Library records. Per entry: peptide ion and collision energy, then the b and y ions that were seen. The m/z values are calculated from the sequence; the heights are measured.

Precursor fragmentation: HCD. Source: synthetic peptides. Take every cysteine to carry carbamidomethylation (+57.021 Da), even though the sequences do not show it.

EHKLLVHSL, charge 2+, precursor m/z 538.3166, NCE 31
110.071	51	Imm-H
132.102	15	y1
219.134	28	y2
267.109	100	b2
356.193	67	y3
395.204	19	b3
429.253	23	b7 2+
455.261	18	y4
472.769	19	b8 2+
473.795	61	y8 2+
568.345	18	y5
681.429	32	y6
809.524	66	y7

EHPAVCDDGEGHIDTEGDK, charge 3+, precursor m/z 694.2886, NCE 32
147.113	9	y1
262.140	5	y2
267.109	100	b2
319.161	19	y3
364.162	3	b3
435.199	3	b4
448.204	6	y4
457.714	6	y8 2+
486.225	8	y9 2+
534.267	4	b5
549.251	20	y5
579.257	12	y11 2+
636.771	7	y12 2+
664.278	26	y6
694.284	10	y13 2+
774.299	24	y14 2+
777.362	23	y7
823.834	22	y15 2+
859.352	16	y16 2+
907.879	81	y17 2+
914.421	9	y8
924.352	1	b8
971.443	18	y9
981.373	2	b9
1100.485	3	y10
1157.507	15	y11
1167.437	2	b11
1272.534	8	y12
1387.561	10	y13
1547.591	13	y14
1646.660	3	y15

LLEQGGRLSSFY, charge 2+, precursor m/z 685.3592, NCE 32
182.081	42	y1
227.175	72	b2
329.150	25	y2
356.218	13	b3
416.182	2	y3
434.256	1	b8 2+
477.772	1	b9 2+
484.277	2	b4
507.754	2	y9 2+
541.298	1	b5
754.421	9	b7
772.399	3	y6
829.420	16	y7
867.505	4	b8
886.442	87	y8
954.537	10	b9
1014.500	65	y9
1041.569	22	b10
1143.543	100	y10
1188.637	8	b11
1256.627	14	y11

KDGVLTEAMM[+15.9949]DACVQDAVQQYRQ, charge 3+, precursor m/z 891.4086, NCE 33
147.076	36	y1
244.129	23	b2
301.151	4	b3
303.178	56	y2
400.219	18	b4
407.719	4	b8 2+
411.217	1	y6 2+
466.241	57	y3
513.303	32	b5
546.757	5	b10 2+
568.278	2	y9 2+
594.299	66	y4
604.270	21	b11 2+
614.351	17	b6
639.789	7	b12 2+
719.804	3	b13 2+
722.358	100	y5
743.393	25	b7
814.430	25	b8
821.426	49	y6
890.881	2	b16 2+
892.464	58	y7
945.471	23	b9
1007.490	61	y8
1092.506	4	b10
1135.549	51	y9
1207.533	5	b11
1234.617	17	y10
1278.570	10	b12
1394.648	5	y11

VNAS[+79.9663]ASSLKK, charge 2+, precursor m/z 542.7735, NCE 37
147.113	51	y1
214.119	100	b2
275.208	50	y2
285.156	9	b3
388.292	13	y3
475.324	24	y4
493.239	9	y9 2+
562.356	41	y5
633.393	50	y6
800.391	19	y7
985.471	9	y9

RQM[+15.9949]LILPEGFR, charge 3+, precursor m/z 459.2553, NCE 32
175.119	6	y1
216.605	24	b3 2+
273.147	5	b4 2+
285.167	3	b2
303.156	30	y5 2+
379.209	23	y3
432.202	31	b3
508.251	19	y4
545.286	49	b4
546.299	11	y9 2+
605.304	100	y5
658.370	44	b5
718.388	18	y6
771.455	9	b6
831.472	1	y7